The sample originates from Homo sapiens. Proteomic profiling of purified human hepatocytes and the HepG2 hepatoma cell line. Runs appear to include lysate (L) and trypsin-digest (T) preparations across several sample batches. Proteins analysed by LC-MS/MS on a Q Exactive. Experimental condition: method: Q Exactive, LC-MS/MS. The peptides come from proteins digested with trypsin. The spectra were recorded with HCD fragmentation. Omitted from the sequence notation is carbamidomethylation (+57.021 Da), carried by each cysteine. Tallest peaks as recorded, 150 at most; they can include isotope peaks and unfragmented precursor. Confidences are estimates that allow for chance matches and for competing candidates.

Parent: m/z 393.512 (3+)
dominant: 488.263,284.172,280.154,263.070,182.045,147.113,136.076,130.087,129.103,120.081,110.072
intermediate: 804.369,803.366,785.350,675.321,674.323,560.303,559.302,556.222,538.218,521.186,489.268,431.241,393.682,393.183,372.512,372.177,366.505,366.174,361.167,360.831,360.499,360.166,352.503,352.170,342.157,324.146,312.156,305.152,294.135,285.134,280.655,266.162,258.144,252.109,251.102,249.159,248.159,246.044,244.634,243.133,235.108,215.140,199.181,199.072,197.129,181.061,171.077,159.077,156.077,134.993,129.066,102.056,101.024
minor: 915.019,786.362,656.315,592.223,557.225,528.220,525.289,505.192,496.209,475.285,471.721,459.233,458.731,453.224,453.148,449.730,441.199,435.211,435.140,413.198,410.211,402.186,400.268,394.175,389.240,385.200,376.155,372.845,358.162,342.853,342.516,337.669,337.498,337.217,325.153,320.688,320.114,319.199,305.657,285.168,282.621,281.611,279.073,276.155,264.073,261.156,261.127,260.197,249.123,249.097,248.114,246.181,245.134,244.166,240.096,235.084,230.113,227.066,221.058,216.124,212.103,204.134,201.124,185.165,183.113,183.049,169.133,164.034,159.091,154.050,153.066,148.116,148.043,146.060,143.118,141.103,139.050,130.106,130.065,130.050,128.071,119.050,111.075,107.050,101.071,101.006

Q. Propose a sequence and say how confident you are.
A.
* DM(ox)IEDAGFHK (0.99)

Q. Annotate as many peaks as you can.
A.
101.071  int(AG-CO)
102.056  E immonium
110.072  H immonium
111.075  H immonium 13C
120.081  F immonium
129.066  int(AG)
129.103  y1-H2O
130.087  y1-NH3
147.113  y1
148.116  y1 13C
199.072  b2-CH4SO
215.140  int(IE-CO)
216.124  y3++
243.133  int(IE)
244.634  y4++
245.134  y4++ 13C
261.127  int(M(ox)I)
263.070  b2
264.073  b2 13C
266.162  y2-H2O
280.154  y5++
280.655  y5++ 13C
284.172  y2
285.134  int(FH)
312.156  b3-CH4SO
337.669  y6++
342.157  int(GFH)
358.162  int(IED)
372.177  p-CH4SO+++
372.512  p-CH4SO+++ 13C
372.845  p-CH4SO+++ 13C2
376.155  b3
402.186  y7++
431.241  y3
441.199  b4-CH4SO
449.730  y8-H2O++
458.731  y8++
459.233  y8++ 13C
488.263  y4
489.268  y4 13C
505.192  b4
556.222  b5-CH4SO
557.225  b5-CH4SO 13C
559.302  y5
560.303  y5 13C
656.315  y6-H2O
674.323  y6
675.321  y6 13C
803.366  y7
804.369  y7 13C

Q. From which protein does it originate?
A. 2-methoxy-6-polyprenyl-1,4-benzoquinol methylase, mitochondrial (COQ5, Q5HYK3), residues 299 to 308.